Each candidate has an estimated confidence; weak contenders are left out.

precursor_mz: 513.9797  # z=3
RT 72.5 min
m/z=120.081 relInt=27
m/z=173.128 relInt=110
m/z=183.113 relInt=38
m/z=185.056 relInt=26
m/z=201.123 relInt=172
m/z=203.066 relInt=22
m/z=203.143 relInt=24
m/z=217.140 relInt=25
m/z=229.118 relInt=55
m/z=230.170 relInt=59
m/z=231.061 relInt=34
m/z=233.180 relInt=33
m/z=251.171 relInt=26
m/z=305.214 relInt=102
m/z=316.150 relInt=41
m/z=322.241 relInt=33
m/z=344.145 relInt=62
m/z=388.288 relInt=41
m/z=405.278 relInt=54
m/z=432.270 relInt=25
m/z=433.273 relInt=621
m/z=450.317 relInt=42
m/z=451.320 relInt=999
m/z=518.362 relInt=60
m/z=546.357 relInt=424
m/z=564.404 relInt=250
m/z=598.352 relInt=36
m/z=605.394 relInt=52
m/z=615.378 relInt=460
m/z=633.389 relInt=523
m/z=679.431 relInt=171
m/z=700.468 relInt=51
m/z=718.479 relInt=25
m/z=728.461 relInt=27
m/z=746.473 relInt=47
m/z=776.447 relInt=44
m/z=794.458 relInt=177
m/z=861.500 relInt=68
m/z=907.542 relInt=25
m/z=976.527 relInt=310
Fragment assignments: 173.128 LS-CO internal | 183.113 LS-H2O internal | 201.123 LS internal | 203.066 DD-CO internal | 229.118 LD internal | 231.061 DD internal | 305.214 cleaved tag | 316.150 SLD internal | 344.145 LDD internal | 405.278 a(1) | 433.273 b(1) | 451.320 y(1) | 518.362 a(2) | 546.357 b(2) | 564.404 y(2) | 605.394 a(3) | 615.378 b(3)-H2O | 633.389 b(3) | 679.431 y(3) | 718.479 a(4) | 728.461 b(4)-H2O | 746.473 b(4) | 776.447 y(4)-H2O | 794.458 y(4) | 861.500 b(5) | 907.542 y(5) | 976.527 b(6)
Leading candidate: (+304.21)-QLSLDDLK(+304.21) (0.99)
Modified residues: a TMTpro tag on the N-terminus and a TMTpro tag on K8 | Chemical formula: C56[13C]14H120N12[15N]4O21 | Calculated mass: 1538.9165 Da | Precursor mass error: +0.5 ppm | Intensity explained: 92% | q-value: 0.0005 | Observed mass: 1538.917 Da | Residues the ladder does not order: none

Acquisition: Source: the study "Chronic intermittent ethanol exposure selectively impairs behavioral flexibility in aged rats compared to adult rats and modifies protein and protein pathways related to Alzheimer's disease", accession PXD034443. Taxonomy: Rattus norvegicus. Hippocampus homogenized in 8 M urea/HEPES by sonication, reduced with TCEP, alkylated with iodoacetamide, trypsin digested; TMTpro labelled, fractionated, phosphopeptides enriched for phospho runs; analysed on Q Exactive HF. Sample details: material: hippocampus; time: aged (70 weeks old at start); tmt mix: ethanol gavage and water gavage rats; fraction: 4. Protease: trypsin. The data come from Q Exactive HF.